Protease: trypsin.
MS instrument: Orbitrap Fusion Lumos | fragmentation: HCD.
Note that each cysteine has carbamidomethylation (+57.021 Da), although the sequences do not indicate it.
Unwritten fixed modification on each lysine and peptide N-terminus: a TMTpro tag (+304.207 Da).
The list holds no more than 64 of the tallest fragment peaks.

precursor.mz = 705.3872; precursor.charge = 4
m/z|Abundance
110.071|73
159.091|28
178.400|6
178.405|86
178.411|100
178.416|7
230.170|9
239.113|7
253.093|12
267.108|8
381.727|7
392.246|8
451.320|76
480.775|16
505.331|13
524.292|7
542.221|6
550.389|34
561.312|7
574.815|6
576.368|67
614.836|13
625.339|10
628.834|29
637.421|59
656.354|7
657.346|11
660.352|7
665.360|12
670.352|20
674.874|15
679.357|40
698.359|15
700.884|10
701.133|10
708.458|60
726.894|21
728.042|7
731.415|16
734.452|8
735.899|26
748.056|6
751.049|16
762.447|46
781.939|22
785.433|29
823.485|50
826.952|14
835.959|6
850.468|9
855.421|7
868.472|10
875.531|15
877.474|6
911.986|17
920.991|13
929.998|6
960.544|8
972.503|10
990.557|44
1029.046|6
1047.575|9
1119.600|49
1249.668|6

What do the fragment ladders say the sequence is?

The precursor appears at m/z 705.3872 with charge 4+; its neutral mass is 2817.520 Da.

y series, C-terminal end first, starting from the mass of water plus a proton (19.018):
y1 451.320: +432.302 = K(+304.21)
y2 550.389: +99.069 = V
y3 637.421: +87.032 = S
y4 708.458: +71.037 = A
y5 823.485: +115.027 = D
y6 960.544: +137.059 = H
y7 1047.575: +87.031 = S
y9 1249.668: +202.093 = tentatively A + M, or T + T, order unknown
Spacing between the final y ion and MH+: 1568.86 = a gap, not read here

In the b series, reading runs from the N-terminus and begins at a proton (1.007):
b1 392.246: +391.239 = S with the terminal +304.21
b2 505.331: +113.085 = L/I
b3 576.368: +71.037 = A
b4 762.447: +186.079 = W
b5 875.531: +113.084 = L/I
b6 990.557: +115.026 = D
b7 1119.600: +129.043 = E

Across the two ladders, b 1119.600 to the complement of y 1249.668: 450.27 = a gap, not read here

That gives SLAWLDE[450.27][202.093]SHDASVK; these steps do not settle the rest. Leu and Ile weigh the same, so both are written L.

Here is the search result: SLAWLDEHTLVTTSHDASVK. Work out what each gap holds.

450.27 Da is HTLV, whose residues add up to 450.259.
202.093 Da is TT, whose residues add up to 202.095.
Calculated mass 2817.516 Da; observed 2817.520 Da.

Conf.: confident
Ions assigned: imm H 110.071 | imm W 159.091 | internal HT 239.113 | internal HD 253.093 | internal EH 267.108 | b1 392.246 | y1 451.320 | y6(2+) 480.775 | b2 505.331 | y7(2+) 524.292 | y2 550.389 | y8(2+) 574.815 | b3 576.368 | y9(2+) 625.339 | b8(2+) 628.834 | y3 637.421 | b9-H2O(2+) 670.352 | y10(2+) 674.874 | b9(2+) 679.357 | prec-H2O(4+) 700.884 | prec-NH3(4+) 701.133 | y4 708.458 | b10-H2O(2+) 726.894 | b17(3+) 728.042 | y11(2+) 731.415 | a4 734.452 | b10(2+) 735.899 | b4 762.447 | y12(2+) 781.939 | b11(2+) 785.433 | y5 823.485 | b12-H2O(2+) 826.952 | b12(2+) 835.959 | y13(2+) 850.468 | b5 875.531 | b13-H2O(2+) 877.474 | b14-H2O(2+) 920.991 | b14(2+) 929.998 | y6 960.544 | y15(2+) 972.503 | b6 990.557 | y16(2+) 1029.046 | y7 1047.575 | b7 1119.600 | y9 1249.668